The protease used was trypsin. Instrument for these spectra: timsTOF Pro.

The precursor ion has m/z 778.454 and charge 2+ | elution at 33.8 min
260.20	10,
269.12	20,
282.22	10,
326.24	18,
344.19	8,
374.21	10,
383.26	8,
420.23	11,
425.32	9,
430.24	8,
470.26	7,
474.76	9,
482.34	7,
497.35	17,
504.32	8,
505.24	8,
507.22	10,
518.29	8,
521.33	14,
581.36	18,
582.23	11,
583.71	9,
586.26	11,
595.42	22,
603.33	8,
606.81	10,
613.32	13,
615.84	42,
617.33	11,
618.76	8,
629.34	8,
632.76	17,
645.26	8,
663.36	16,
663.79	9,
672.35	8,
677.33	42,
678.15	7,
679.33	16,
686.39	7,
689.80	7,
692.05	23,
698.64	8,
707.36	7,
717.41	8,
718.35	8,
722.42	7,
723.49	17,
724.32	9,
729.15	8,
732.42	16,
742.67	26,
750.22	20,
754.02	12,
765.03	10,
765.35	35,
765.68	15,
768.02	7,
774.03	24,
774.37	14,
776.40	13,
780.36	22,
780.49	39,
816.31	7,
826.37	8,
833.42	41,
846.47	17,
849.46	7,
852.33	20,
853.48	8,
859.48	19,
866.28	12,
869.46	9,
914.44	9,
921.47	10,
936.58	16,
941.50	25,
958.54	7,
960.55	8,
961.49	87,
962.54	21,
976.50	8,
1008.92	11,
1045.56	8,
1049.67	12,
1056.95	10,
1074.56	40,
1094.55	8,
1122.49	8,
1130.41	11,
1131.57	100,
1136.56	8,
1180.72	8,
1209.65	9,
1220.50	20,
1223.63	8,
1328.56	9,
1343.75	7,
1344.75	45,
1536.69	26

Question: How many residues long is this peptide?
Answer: The peptide has 15 residues.

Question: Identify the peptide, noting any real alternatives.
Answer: VLIVGLQGVGIEC[Carbamidomethyl]AK
Conf.: 99%
Runners-up: none in contention

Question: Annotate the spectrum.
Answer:
m/z 326.24: b3
m/z 383.26: int. LIVG
m/z 425.32: b4
m/z 482.34: b5
m/z 507.22: y4
m/z 595.42: b6
m/z 615.84: y12^2
m/z 663.36: y13-H2O^2
m/z 677.33: y6
m/z 776.40: y7
m/z 780.49: b8
m/z 833.42: y8
m/z 936.58: b10
m/z 961.49: y9
m/z 1049.67: b11
m/z 1074.56: y10
m/z 1131.57: y11
m/z 1343.75: y13

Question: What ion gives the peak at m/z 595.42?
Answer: You are looking at b6 at m/z 595.42, which corresponds to the first 6 residues (VLIVGL), charge 1+.

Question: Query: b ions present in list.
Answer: b3, b4, b5, b6, b8, b10 and b11.

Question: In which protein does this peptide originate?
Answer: E1 ubiquitin-activating enzyme (L916_16427, W2I8S7), residues 37 to 51 (other genes whose proteins hold it: 4).

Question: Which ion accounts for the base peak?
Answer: The identity of the m/z 1131.57 peak is y11: the last 11 residues (GLQGVGIECAK), charge 1+.